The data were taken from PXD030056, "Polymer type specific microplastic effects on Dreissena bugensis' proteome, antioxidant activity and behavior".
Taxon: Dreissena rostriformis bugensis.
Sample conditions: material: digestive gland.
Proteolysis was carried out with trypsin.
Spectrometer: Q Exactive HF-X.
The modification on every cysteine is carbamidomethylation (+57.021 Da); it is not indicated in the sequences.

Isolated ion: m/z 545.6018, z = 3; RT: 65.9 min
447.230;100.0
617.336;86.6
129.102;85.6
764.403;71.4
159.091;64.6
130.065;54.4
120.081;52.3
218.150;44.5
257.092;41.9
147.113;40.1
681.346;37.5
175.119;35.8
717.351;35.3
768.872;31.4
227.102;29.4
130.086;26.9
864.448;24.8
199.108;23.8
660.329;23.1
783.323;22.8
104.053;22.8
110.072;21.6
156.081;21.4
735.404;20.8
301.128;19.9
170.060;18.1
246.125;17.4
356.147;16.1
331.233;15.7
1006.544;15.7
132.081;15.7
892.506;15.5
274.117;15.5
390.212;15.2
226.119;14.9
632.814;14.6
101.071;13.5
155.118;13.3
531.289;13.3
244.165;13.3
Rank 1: no confident match